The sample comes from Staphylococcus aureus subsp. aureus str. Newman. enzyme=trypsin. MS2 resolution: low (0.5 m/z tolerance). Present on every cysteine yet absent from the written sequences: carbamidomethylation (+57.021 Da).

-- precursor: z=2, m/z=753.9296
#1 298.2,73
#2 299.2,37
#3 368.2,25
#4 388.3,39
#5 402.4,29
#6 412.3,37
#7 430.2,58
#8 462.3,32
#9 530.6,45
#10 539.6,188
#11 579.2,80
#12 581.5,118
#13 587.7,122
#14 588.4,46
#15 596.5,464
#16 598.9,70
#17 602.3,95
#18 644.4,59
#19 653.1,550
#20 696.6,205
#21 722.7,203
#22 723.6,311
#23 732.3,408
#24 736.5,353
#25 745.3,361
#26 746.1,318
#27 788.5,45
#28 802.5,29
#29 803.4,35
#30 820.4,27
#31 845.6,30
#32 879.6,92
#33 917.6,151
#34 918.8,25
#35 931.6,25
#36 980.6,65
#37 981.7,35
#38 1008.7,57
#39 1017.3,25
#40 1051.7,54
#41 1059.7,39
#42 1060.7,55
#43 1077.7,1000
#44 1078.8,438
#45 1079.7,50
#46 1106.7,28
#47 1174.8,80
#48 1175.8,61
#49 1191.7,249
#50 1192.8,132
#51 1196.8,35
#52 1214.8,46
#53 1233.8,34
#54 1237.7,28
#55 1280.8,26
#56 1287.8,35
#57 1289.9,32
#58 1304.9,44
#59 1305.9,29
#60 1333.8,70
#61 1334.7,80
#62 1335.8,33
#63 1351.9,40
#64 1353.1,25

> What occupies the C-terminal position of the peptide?
Lysine, written K.

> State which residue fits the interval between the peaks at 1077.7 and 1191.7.
The gap is 114.0, which matches asparagine (N), residue mass 114.0.

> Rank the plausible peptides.
TTINPTNYTLLKK - 99%

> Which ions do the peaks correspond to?
| m/z | ion |
|---|---|
| 1077.7 | y9 |
| 653.1 | y11++ |
| 596.5 | y10++ |
| 1078.8 | y9 isotope |
| 745.3 | precursor-H2O++ |
| 1191.7 | y10 |
| 539.6 | y9++ |
| 1192.8 | y10 isotope |
| 587.7 | y10-H2O++ |
| 602.3 | y5 |
| 879.6 | y7 |
| 1174.8 | y10-NH3 |
| 298.2 | b3-H2O |
| 980.6 | y8 |
| 1175.8 | y10-NH3 isotope |
| 430.2 | b4 |
| 1060.7 | y9-NH3 |
| 1214.8 | b11-H2O |
| 1304.9 | y11 |
| 1059.7 | y9-H2O |
| 388.3 | y3 |
| 412.3 | b4-H2O |
| 1287.8 | y11-NH3 |
| 981.7 | y8 isotope |
| 402.4 | a4 |
| 1305.9 | y11 isotope |